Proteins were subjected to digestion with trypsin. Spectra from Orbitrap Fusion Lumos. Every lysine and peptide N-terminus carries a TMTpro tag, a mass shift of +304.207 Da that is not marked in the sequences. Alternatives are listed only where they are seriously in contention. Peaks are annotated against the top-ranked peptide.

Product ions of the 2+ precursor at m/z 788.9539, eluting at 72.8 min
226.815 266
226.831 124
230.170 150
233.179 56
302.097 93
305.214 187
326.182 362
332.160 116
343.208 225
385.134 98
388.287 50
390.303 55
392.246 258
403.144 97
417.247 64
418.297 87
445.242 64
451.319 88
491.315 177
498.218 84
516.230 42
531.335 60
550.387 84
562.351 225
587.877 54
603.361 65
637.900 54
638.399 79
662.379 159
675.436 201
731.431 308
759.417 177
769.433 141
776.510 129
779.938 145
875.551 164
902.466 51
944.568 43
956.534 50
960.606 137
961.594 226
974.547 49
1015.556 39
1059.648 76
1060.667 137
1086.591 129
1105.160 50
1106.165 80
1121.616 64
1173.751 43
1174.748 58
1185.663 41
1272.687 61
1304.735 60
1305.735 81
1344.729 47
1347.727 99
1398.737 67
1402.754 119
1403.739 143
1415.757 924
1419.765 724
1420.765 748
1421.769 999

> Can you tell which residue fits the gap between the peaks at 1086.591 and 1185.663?
Gap 99.072: valine (V), residue mass 99.068.

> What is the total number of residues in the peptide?
Its length is 12 residues.

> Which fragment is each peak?
y3 343.208 | y5 603.361 | y8 902.466 | y9 1015.556 | y10 1086.591 | y11 1185.663 | b1 392.246 | b2 491.315 | b3 562.351 | b4 675.436 | b7 974.547 | b8 1121.616 | y3-NH3 326.182 | y7-H2O 769.433 | b7-H2O 956.534 | internal PSF 332.160 | internal PSFI 445.242 | tag ion 305.214

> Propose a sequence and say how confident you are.
1. SVALDPSFIPAR: very high, 99%

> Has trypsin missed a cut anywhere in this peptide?
Missed sites: 0.